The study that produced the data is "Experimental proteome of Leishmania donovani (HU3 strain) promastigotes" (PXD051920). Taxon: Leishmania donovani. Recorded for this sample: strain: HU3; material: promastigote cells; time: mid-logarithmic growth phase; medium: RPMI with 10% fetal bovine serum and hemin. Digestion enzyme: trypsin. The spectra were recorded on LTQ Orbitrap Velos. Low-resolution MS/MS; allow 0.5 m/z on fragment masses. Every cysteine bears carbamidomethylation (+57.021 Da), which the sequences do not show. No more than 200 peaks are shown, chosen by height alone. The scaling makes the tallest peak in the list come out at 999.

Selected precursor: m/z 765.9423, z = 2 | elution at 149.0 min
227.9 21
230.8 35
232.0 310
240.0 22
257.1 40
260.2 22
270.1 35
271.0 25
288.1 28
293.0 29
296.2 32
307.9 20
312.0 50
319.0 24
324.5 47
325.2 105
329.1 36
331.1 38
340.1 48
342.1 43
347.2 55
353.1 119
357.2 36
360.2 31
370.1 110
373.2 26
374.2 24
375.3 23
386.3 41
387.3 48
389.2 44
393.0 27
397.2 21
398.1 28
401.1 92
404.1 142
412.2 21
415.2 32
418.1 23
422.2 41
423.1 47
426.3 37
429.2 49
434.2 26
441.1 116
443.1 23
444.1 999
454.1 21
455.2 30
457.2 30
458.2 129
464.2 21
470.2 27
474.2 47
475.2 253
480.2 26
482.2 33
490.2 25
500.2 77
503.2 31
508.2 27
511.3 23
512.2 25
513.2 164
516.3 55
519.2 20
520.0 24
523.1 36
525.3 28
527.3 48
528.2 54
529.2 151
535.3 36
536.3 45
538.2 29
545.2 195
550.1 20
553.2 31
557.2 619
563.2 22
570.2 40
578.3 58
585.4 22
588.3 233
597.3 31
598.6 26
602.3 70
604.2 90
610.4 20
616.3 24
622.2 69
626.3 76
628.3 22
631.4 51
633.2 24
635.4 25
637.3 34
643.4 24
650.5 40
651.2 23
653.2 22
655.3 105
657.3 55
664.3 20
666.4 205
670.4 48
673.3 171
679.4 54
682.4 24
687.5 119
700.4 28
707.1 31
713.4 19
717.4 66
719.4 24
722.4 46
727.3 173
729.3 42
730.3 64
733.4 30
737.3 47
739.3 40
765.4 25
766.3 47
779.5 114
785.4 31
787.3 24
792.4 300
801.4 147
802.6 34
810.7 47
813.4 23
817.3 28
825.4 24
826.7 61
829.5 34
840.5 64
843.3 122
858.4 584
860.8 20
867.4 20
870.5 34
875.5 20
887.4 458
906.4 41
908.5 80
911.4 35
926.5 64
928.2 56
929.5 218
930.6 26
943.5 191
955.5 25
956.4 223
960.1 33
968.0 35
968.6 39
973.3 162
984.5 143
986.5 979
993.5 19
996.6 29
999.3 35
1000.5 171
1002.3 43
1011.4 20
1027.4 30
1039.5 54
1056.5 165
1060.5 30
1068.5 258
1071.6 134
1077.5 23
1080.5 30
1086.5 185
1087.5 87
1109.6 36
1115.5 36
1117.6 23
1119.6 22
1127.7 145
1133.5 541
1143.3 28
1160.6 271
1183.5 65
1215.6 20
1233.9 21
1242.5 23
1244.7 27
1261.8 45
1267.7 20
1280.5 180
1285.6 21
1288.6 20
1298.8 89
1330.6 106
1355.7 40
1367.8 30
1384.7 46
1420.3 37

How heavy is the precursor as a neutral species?
1529.870 Da, obtained as 2 × (m/z − 1.00728).

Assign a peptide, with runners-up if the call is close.
1) GLVQFGAGNVLAGTVK [confident]

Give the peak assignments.
270.1,b3+
329.1,y3-H2O+
347.2,y3+
398.1,b4+
401.1,y8++
404.1,y4+
458.2,y5-NH3+
475.2,y5+
527.3,b5-H2O+
528.2,b5-NH3+
545.2,b5+
570.2,y6-H2O+
588.3,y6+
602.3,b6+
655.3,b7-H2O+
673.3,b7+
687.5,y7+
713.4,b8-NH3+
730.3,b8+
801.4,y8+
802.6,y8+ iso1
858.4,y9+
929.5,y10+
930.6,y10+ iso1
943.5,b10+
986.5,y11+
1039.5,b11-NH3+
1056.5,b11+
1127.7,b12+
1133.5,y12+
1285.6,b14+
1384.7,b15+

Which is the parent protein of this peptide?
UTP--glucose-1-phosphate uridylyltransferase (CGC21_3080, E9BDS9), residues 448 to 463 (shared; other genes: 2).

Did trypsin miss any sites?
No missed cleavages.

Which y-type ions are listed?
y3, y4, y5, y6, y7, y8, y9, y10, y11 and y12.